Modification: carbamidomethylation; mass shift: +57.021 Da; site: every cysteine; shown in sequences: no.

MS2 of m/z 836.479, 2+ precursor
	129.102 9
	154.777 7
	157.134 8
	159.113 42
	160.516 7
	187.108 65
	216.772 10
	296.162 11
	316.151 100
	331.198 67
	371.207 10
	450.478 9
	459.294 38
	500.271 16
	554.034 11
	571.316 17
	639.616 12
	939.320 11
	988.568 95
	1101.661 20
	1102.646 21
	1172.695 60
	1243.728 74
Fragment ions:
y3 +PSK 331.198
y4 +K 459.294
y9 988.568
y10 +L 1101.661
y11 +A 1172.695
y12 +A 1243.728
b2 +SV 187.108
b3 +E 316.151
b5 +IA 500.271
b6 +A 571.316
y1-H2O 129.102
a2 159.113
Call: SVEIAALSESILKPSK, probability 99%
Mods: none; Chemical formula: C74H130N18O25; Theoretical neutral mass: 1670.9455 Da; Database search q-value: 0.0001; Species: Trichoplusia ni; Neutral mass: 1670.943 Da

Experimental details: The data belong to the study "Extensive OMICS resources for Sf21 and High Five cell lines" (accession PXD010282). Species in the dataset: Spodoptera frugiperda and Trichoplusia ni. The sample: strain: High Five; material: cells; extract: tryptic peptides, high pH reversed-phase prefractionated; method: MaxQuant Andromeda peak list, HCD FTMS. The digest was prepared with trypsin. Fragments with a clear isotope pattern were recalculated as singly charged ions.